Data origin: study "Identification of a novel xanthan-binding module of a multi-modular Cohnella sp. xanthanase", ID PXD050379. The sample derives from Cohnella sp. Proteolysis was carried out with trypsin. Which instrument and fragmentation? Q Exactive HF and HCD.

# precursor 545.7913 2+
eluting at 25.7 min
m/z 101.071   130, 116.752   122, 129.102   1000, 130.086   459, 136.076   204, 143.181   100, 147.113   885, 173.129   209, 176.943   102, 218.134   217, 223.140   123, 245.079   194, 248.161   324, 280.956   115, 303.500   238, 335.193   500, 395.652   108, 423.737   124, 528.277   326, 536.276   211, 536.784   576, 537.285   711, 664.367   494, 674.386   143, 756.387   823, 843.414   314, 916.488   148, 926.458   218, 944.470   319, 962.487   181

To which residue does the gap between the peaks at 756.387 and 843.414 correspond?
The residue mass of serine (S) is 87.032, which matches the gap of 87.027.

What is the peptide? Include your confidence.
IREELDSTK (98%)

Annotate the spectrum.
* 147.113 = y1
* 248.161 = y2
* 335.193 = y3
* 528.277 = b4
* 756.387 = b6
* 843.414 = b7
* 944.470 = b8
* 129.102 = y1-H2O
* 130.086 = y1-NH3
* 926.458 = b8-H2O
* 536.784 = precursor-H2O^2+
* 537.285 = precursor-H2O^2+ iso1

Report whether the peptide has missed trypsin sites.
1 missed, following R2.

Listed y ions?
y1, y2 and y3.

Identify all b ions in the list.
b4, b6, b7 and b8.

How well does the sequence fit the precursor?
The error is +1.3 ppm, given a calculated m/z of 545.7906.